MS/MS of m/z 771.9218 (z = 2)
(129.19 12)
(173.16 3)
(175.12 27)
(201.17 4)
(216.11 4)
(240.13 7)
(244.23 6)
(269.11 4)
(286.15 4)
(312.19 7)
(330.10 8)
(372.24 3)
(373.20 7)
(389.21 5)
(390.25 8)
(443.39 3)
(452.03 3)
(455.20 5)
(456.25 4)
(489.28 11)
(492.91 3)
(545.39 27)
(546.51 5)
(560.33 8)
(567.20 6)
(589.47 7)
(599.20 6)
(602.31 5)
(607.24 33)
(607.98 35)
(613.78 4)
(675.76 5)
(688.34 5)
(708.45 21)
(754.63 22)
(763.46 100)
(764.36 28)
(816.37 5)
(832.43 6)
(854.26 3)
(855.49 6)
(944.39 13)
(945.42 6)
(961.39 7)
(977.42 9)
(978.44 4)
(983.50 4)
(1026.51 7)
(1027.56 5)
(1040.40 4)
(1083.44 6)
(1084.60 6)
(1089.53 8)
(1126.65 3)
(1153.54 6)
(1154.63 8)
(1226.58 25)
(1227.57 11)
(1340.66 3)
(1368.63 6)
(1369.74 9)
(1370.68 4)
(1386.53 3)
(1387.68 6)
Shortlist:
  LSEIRQQQGLSQR (confidence 99%)
Chemical formula: C63H111N23O22 | Calculated mass: 1541.8274 Da | Precursor error: +1.1 ppm | Cleavages seen: 10 of 12 | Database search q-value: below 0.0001 | Observed mass: 1541.829 Da | Residues the ladder does not order: L1-S2, S11-Q12
Peak labels: a2 173.16, y1 175.12, b2 201.17, y2-17 286.15, b3-18 312.19, b3 330.10, y3-18 372.24, y3-17 373.20, y3 390.25, b4 443.39, y5 560.33, b5 599.20, y10^2+ 607.24, y6 688.34, y7 816.37, b7 855.49, y8 944.39, y8 isotope 945.42, b8 983.50, b9 1040.40, b10 1153.54, b12 1368.63

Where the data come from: Protein digestion was performed with trypsin. Data were collected with HCD fragmentation on Orbitrap Fusion. The fragment scans are low resolution (about ±0.5 m/z).